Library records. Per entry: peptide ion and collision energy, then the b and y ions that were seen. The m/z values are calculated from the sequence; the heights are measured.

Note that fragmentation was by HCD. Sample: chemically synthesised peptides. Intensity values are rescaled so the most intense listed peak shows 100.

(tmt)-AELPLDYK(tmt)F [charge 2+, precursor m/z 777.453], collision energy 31
    301.207;24.0 b1+
    430.250;95.0 b2+
    506.289;2.0 y6++
    523.344;17.0 y2+
    543.334;92.0 b3+
    640.387;7.0 b4+
    686.407;100.0 y3+
    694.913;35.0 b8++
    753.471;11.0 b5+
    801.434;16.0 y4+
    868.498;80.0 b6+
    914.518;6.0 y5+
    1011.571;87.0 y6+
    1031.561;6.0 b7+
    1124.655;18.0 y7+
    1253.698;10.0 y8+

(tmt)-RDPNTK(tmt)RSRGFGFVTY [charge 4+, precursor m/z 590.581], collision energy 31
    182.081;16.0 y1+
    251.153;10.0 b2++
    283.129;14.0 y2+
    386.271;2.0 b1+
    501.298;47.0 b2+
    523.983;2.0 b9+++
    611.020;1.0 b12+++
    620.342;100.0 y14+++
    660.043;9.0 b13+++
    693.065;16.0 b14+++
    726.748;6.0 b15+++
    930.010;4.0 y14++

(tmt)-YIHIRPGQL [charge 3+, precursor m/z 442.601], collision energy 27
    132.102;24.0 y1+
    322.192;34.0 b3++
    378.734;3.0 b4++
    393.234;12.0 b1+
    410.743;9.0 y7++
    414.235;8.0 y4+
    456.784;32.0 b5++
    505.311;4.0 b6++
    506.318;52.0 b2+
    533.822;24.0 b7++
    570.336;21.0 y5+
    597.851;100.0 b8++
    643.377;10.0 b3+
    683.420;35.0 y6+
    820.479;4.0 y7+

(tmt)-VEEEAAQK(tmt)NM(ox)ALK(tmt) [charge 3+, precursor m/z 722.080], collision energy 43
    329.239;70.0 b1+
    376.276;100.0 y1+
    458.281;64.0 b2+
    489.360;42.0 y2+
    560.397;46.0 y3+
    587.324;50.0 b3+
    672.382;37.0 b8++
    716.366;76.0 b4+
    729.404;34.0 b9++
    787.404;52.0 b5+
    858.441;43.0 b6+
    986.499;23.0 b7+

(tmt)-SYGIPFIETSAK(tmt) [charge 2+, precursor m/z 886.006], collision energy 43
    317.202;34.0 b1+
    376.276;22.0 y1+
    447.313;13.0 y2+
    480.266;27.0 b2+
    534.345;13.0 y3+
    537.287;100.0 b3+
    635.393;14.0 y4+
    650.371;27.0 b4+
    747.424;2.0 b5+
    764.435;9.0 y5+
    877.519;4.0 y6+
    894.492;4.0 b6+
    1024.588;2.0 y7+
    1121.640;12.0 y8+

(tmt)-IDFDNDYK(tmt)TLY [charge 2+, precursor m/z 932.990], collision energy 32
    343.254;29.0 b1+
    458.281;63.0 b2+
    605.350;10.0 b3+
    720.377;61.0 b4+
    735.387;58.0 b8++
    753.471;25.0 y4+
    785.911;61.0 b9++
    834.419;12.0 b5+
    842.453;66.0 b10++
    916.534;74.0 y5+
    949.446;100.0 b6+
    1031.561;10.0 y6+
    1112.510;17.0 b7+
    1145.604;47.0 y7+
    1260.631;15.0 y8+
    1407.699;37.0 y9+
    1522.726;34.0 y10+

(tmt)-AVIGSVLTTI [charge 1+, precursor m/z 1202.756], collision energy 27
    301.207;8.0 b1+
    400.276;31.0 b2+
    447.281;1.0 y4+
    513.360;49.0 b3+
    570.381;17.0 b4+
    657.413;37.0 b5+
    756.482;87.0 b6+
    803.487;4.0 y8+
    869.566;100.0 b7+
    902.556;3.0 y9+
    970.613;67.0 b8+
    1071.661;30.0 b9+

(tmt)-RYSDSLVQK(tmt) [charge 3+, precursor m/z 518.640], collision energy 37
    193.639;3.0 b1++
    252.671;3.0 y2++
    275.171;1.0 b2++
    302.205;3.0 y3++
    318.687;3.0 b3++
    376.200;100.0 b4++
    376.276;44.0 y1+
    386.271;3.0 b1+
    419.716;34.0 b5++
    476.258;32.0 b6++
    504.334;83.0 y2+
    525.793;22.0 b7++
    589.822;8.0 b8++
    603.403;33.0 y3+
    636.367;2.0 b3+
    716.487;4.0 y4+
    751.394;9.0 b4+
    803.519;19.0 y5+
    838.426;8.0 b5+
    951.510;11.0 b6+
    1050.578;4.0 b7+
    1178.637;1.0 b8+

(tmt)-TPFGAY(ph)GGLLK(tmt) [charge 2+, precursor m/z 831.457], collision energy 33
    331.218;100.0 b1+
    376.276;40.0 y1+
    428.271;1.0 b2+
    489.360;13.0 y2+
    544.291;1.0 y8++
    575.339;14.0 b3+
    602.444;4.0 y3+
    617.825;3.0 y9++
    632.361;6.0 b4+
    659.465;4.0 y4+
    666.352;34.0 y10++
    703.398;5.0 b5+
    716.487;11.0 y5+
    946.427;2.0 b6+
    959.516;6.0 y6+
    1003.449;1.0 b7+
    1030.554;5.0 y7+
    1060.470;2.0 b8+
    1087.575;13.0 y8+
    1173.554;4.0 b9+
    1234.643;4.0 y9+
    1286.638;4.0 b10+
    1331.696;29.0 y10+

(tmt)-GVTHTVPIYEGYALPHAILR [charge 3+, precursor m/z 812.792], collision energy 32
    175.119;9.6 y1+
    288.203;5.5 y2+
    305.195;5.5 y5++
    312.687;23.3 b4++
    353.722;12.3 y6++
    363.211;63.0 b5++
    386.260;5.5 b2+
    401.287;5.5 y3+
    410.264;2.7 y7++
    412.745;39.7 b6++
    461.271;19.2 b7++
    472.324;8.2 y4+
    487.308;16.4 b3+
    517.813;28.8 b8++
    555.825;1.4 y10++
    599.345;11.0 b9++
    609.383;5.5 y5+
    620.346;1.4 y11++
    624.367;13.7 b4+
    663.866;13.7 b10++
    692.377;30.1 b11++
    701.878;6.8 y12++
    706.436;100.0 y6+
    725.414;42.5 b5+
    758.420;2.7 y13++
    773.909;13.7 b12++
    806.946;23.3 y14++
    809.427;17.8 b13++
    819.520;28.8 y7+
    824.483;80.8 b6+
    856.480;1.4 y15++
    890.557;30.1 y8+
    983.025;1.4 b16++
    1034.620;4.1 b8+
    1053.620;12.3 y9+
    1075.086;1.4 b18++
    1110.642;35.6 y10+
    1239.684;19.2 y11+
    1402.748;16.4 y12+
    1515.832;1.4 y13+
    1612.885;11.0 y14+

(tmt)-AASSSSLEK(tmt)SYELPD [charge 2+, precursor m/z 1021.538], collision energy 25
    231.098;4.0 y2+
    301.207;2.0 b1+
    344.182;1.0 y3+
    372.244;2.0 b2+
    459.276;1.0 b3+
    546.308;1.0 b4+
    660.382;3.0 b9++
    703.898;3.0 b10++
    785.430;6.0 b11++
    849.951;32.0 b12++
    906.493;100.0 b13++
    955.020;5.0 b14++
    962.499;2.0 b8+
    1080.578;2.0 y7+

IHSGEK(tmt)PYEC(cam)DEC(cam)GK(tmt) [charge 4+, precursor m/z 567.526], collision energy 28
    217.152;2.3 y2++
    251.150;15.1 b2+
    297.168;27.9 y3++
    338.182;3.5 b3+
    361.689;2.3 y4++
    376.276;14.0 y1+
    424.226;3.5 b9+++
    433.297;100.0 y2+
    441.256;53.5 b6++
    477.569;3.5 b10+++
    489.782;3.5 b7++
    499.218;5.8 y6++
    515.912;8.1 b11+++
    524.246;4.7 b5+
    558.926;20.9 b12+++
    571.314;23.3 b8++
    593.328;64.0 y3+
    612.269;8.1 b13+++
    635.835;39.5 b9++
    693.797;5.8 y9++
    715.850;15.1 b10++
    722.370;5.8 y4+
    773.364;34.9 b11++
    837.397;4.7 y5+
    837.885;36.0 b12++
    917.901;2.3 b13++

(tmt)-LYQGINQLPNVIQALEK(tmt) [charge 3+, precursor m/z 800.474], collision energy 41
    343.254;31.0 b1+
    376.276;68.0 y1+
    505.318;51.0 y2+
    506.318;36.0 b2+
    618.402;47.0 y3+
    634.376;38.0 b3+
    689.440;54.0 y4+
    691.398;100.0 b4+
    804.482;57.0 b5+
    817.498;34.0 y5+
    918.525;43.0 b6+
    930.582;24.0 y6+
    1046.583;70.0 b7+
    1143.693;5.0 y8+
    1159.667;29.0 b8+
    1240.746;15.0 y9+
    1370.763;1.0 b10+